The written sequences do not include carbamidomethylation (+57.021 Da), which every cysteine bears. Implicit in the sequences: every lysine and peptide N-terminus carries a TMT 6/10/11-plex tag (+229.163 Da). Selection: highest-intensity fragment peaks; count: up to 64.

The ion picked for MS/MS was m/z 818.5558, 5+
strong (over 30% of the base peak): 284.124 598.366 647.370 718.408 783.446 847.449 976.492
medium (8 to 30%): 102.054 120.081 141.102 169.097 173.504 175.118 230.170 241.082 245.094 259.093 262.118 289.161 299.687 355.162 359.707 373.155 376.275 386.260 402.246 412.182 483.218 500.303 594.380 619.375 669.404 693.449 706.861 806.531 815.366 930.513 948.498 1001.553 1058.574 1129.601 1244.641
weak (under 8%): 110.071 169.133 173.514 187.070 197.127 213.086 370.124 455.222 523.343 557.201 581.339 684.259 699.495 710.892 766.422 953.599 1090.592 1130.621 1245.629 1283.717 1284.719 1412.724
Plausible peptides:
1. GVNFAEEPM[Oxidation]QSDS[Phospho]EDGEEEEAAPADAGAFNAPVINR (0.50)
2. GVNFAEEPM[Oxidation]QS[Phospho]DSEDGEEEEAAPADAGAFNAPVINR (0.50)
Localization is not certain.
From protein: cAMP-dependent protein kinase type II-beta regulatory subunit (PRKAR2B, P31323); Organism: Homo sapiens; Observed mass: 4087.743 Da
Fragment annotation, assuming the first:
  102.054 immonium E
  120.081 immonium F
  141.102 AP-CO internal
  169.097 AP internal
  169.133 PV-CO internal
  175.118 y1
  187.070 GE internal
  197.127 PV internal
  230.170 whole tag
  241.082 EE-H2O internal
  245.094 PM[Oxidation] internal
  259.093 EE internal
  262.118 NF internal
  284.124 PAD internal
  289.161 y2
  299.687 y5++
  355.162 APAD internal
  373.155 PM[Oxidation]Q internal
  386.260 b2
  402.246 y3
  412.182 PADAG internal
  483.218 PADAGA internal
  500.303 b3
  581.339 y5-NH3
  598.366 y5
  619.375 a4
  647.370 b4
  669.404 y6
  706.861 y14++
  718.408 b5
  766.422 y7-NH3
  783.446 y7
  847.449 b6
  930.513 y8
  948.498 a7
  976.492 b7
  1001.553 y9
  1058.574 y10
  1129.601 y11
  1244.641 y12
  1412.724 y14

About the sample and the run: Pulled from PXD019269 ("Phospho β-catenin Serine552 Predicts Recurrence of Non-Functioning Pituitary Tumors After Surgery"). Sample organism: Homo sapiens. The proteins were cleaved with trypsin. The spectra come from LTQ Orbitrap, and fragmentation was by HCD.